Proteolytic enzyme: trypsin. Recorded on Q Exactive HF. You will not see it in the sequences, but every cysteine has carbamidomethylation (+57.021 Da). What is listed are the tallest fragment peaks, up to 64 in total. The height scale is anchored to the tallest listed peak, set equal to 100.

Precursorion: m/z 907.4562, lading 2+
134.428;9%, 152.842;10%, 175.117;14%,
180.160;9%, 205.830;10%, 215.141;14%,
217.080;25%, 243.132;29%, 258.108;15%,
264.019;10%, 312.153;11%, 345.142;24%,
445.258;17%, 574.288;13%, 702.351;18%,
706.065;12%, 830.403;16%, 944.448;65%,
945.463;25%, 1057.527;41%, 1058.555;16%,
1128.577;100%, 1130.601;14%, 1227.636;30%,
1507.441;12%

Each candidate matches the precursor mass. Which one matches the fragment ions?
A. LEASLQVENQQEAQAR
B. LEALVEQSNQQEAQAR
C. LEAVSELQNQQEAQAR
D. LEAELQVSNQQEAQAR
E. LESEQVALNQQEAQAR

(E)
For the b and y ions, the match counts are 7 for A, 7 for B, 7 for C, 7 for D and 10 for E.

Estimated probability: 99%
Fragment assignments:
175.117	y1 +R
445.258	y4 +AQA
574.288	y5 +E
702.351	y6 +Q
830.403	y7 +Q
944.448	y8 +N
1057.527	y9 +L
1128.577	y10 +A
1227.636	y11 +V
243.132	b2 +LE
312.153	b3-18
215.141	a2
217.080	internal-ES
258.108	internal-EQ